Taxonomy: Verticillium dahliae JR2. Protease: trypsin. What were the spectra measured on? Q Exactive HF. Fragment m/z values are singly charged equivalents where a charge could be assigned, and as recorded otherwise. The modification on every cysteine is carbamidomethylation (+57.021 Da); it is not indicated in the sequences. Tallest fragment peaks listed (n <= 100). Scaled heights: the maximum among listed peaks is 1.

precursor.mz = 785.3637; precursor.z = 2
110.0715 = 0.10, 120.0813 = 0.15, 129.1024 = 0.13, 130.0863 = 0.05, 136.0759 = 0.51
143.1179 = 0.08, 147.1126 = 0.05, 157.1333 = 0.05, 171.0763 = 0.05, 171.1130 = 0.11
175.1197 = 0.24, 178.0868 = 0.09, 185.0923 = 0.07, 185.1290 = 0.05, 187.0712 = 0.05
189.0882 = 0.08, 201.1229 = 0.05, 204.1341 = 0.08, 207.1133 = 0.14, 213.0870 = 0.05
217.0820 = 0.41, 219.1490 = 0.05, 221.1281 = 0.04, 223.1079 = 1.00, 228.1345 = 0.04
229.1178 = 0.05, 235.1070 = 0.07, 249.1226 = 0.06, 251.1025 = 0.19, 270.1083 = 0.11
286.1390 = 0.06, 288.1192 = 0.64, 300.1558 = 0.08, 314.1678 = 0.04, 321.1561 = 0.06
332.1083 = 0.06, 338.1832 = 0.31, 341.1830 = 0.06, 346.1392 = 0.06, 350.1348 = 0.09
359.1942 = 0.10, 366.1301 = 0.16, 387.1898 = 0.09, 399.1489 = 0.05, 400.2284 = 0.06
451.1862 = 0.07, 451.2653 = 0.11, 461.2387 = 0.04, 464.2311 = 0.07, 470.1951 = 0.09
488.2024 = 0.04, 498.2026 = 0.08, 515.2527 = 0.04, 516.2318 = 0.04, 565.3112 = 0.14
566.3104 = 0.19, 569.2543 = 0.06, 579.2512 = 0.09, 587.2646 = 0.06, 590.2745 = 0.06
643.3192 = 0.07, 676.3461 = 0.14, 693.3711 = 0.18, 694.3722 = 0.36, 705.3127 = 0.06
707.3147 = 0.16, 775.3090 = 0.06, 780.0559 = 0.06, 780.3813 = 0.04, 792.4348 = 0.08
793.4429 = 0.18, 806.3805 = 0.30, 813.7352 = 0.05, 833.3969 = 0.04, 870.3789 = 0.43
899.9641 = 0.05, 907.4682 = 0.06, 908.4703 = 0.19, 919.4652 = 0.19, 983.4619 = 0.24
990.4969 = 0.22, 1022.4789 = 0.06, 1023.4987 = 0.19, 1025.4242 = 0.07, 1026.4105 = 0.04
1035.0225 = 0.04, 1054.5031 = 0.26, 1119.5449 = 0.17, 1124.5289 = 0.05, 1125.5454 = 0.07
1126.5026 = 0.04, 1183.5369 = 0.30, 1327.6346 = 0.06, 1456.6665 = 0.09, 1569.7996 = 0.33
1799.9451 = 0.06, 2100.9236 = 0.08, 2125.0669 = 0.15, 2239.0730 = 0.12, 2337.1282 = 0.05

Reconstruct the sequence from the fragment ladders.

The uncharged mass of the precursor at m/z 785.3637 (2+) is 1568.713 Da.

y series from the C-terminal end, starting value H2O + H+ (19.018):
y1 175.1197: +156.1019 = R
y(n) 464.2311: +289.1114 = a gap that this step does not resolve
y(n) 579.2512: +115.0201 = D
y(n) 707.3147: +128.0635 = Q
y(n) 870.3789: +163.0642 = Y
y(n) 983.4619: +113.0830 = L/I
y(n) 1054.5031: +71.0412 = A
y(n) 1183.5369: +129.0338 = E
What is left from the last y ion to MH+: 386.18 = a gap that this step does not resolve

The b ions, taken from the N-terminus, build up from a proton (1.007):
b2 217.0820: +216.0747 = possibly D + T, or E + S (order not shown)
b3 288.1192: +71.0372 = A
b4 387.1898: +99.0706 = V
b5 516.2318: +129.0420 = E
b6 587.2646: +71.0328 = A

Together the steps give <gap 216.0747>AVEALYQD<gap 289.1114>R, with each open stretch written as its mass. Read L as L or I.

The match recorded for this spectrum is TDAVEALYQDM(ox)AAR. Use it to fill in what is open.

TD accounts for the 216.0747 gap (calc. 216.075).
M(ox)AA accounts for the 289.1114 gap (calc. 289.110).
The whole peptide comes to 1568.714 Da, against 1568.713 measured.

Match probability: 99%
Marked peaks:
immonium Y 136.0759
y_1 175.1197
a_2 189.0882
b_2 217.0820
b_3-H2O 270.1083
internal-DAV 286.1390
b_3 288.1192
internal-AVE 300.1558
a_4 359.1942
b_4 387.1898
y_4-CH4SO 400.2284
y_4 464.2311
b_5 516.2318
b_6-H2O 569.2543
y_5 579.2512
b_6 587.2646
y_6-CH4SO 643.3192
y_6 707.3147
y_7-CH4SO 806.3805
y_7 870.3789
y_8-CH4SO 919.4652
y_8 983.4619
y_9-CH4SO 990.4969
y_9 1054.5031
y_10-CH4SO 1119.5449
y_10 1183.5369